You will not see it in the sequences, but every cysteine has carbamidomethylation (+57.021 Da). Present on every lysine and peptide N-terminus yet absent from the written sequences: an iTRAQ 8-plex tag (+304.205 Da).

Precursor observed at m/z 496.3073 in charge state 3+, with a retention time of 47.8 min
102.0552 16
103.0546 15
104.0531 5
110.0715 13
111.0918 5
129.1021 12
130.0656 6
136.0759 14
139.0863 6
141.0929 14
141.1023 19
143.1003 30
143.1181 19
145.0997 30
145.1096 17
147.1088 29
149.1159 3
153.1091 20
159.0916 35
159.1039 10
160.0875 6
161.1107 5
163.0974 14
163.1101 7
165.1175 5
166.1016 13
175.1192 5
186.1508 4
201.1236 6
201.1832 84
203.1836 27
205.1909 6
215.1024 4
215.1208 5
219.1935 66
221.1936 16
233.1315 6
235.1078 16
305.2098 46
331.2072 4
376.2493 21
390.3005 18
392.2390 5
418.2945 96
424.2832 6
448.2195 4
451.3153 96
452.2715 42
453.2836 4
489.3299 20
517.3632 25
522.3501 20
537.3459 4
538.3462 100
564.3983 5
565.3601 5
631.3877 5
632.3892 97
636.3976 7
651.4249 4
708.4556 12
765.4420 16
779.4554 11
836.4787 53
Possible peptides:
#1 LVDFGISK, probability 0.50
#2 LVDFGLSK, probability 0.50
Observed mass: 1485.900 Da
Peak annotations for the leading candidate:
  451.3153 y1
  538.3462 y2
  651.4249 y3
  708.4556 y4
  418.2945 b1
  517.3632 b2
  632.3892 b3
  779.4554 b4
  836.4787 b5
  390.3005 a1
  305.2098 whole tag

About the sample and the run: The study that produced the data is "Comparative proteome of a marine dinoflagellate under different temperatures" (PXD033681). Organism: Prorocentrum donghaiense. Experimental condition: material: cells; medium: K medium in filtered seawater (30 psu); itraq mix: 19, 22, 25 and 28 °C, two biological replicates each. Peptides were generated by digestion with trypsin. Fragmentation by HCD; spectra measured on Q Exactive.